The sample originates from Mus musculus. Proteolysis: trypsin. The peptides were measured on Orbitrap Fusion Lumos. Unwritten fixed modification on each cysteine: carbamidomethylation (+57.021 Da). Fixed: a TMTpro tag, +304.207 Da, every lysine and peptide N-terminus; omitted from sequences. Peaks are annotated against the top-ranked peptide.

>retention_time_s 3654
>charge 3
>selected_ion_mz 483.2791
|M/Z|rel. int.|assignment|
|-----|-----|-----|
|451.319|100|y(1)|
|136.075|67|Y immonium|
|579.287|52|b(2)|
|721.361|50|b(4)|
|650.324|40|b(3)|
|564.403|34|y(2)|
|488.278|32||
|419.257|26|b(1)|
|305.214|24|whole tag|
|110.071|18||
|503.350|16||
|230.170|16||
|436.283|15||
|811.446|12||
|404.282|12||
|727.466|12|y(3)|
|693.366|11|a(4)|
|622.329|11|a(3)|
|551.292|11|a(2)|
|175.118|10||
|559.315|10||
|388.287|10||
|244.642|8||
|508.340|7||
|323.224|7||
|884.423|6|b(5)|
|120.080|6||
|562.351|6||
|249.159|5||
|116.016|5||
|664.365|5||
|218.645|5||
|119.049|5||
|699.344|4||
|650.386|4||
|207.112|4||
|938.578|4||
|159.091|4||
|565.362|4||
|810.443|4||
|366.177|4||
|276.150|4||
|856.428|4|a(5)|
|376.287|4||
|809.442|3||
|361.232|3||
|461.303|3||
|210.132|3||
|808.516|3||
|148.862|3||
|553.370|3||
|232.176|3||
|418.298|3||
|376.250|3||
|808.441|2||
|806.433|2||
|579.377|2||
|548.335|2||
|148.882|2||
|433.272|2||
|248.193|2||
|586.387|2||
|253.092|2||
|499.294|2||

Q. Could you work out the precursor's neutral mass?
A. Result 1446.815 Da; calc: (m/z − 1.00728) × 3.

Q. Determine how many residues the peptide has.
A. It contains 7 residues.

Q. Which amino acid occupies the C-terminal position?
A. K (lysine).

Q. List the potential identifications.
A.
* NCAAYLK (0.99)

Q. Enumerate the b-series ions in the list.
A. b1, b2, b3, b4 and b5.

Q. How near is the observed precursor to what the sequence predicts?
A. Taking 483.2789 as the calculated m/z, the error equals +0.3 ppm.

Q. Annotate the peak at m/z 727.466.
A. At m/z 727.466: y(3), corresponding to the last 3 residues (YLK), charge 1+.

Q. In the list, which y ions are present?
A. y1, y2 and y3.